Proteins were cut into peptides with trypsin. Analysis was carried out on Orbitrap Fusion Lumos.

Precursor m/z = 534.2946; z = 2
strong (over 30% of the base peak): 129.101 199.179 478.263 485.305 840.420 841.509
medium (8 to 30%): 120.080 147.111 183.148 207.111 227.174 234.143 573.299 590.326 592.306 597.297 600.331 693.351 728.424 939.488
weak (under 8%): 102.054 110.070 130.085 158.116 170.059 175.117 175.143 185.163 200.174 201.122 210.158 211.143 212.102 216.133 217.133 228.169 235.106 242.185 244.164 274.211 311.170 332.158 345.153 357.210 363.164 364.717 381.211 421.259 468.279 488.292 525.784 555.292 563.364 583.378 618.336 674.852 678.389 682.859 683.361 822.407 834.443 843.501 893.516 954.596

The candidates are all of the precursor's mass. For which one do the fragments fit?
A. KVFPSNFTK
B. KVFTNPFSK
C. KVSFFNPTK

Answer: B

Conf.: 99%
Fragment matches: 120.080 imm. F, 129.101 y1-H2O, 130.085 y1-NH3, 147.111 y1, 200.174 a2, 210.158 b2-H2O, 211.143 b2-NH3, 216.133 y2-H2O, 228.169 b2, 234.143 y2, 332.158 int(PFS), 345.153 int(FTN-H2O), 363.164 int(FTN), 381.211 y3, 478.263 y4, 525.784 precursor-NH3++, 573.299 b5-NH3, 590.326 b5, 592.306 y5, 693.351 y6, 822.407 y7-H2O, 834.443 b7, 840.420 y7, 939.488 y8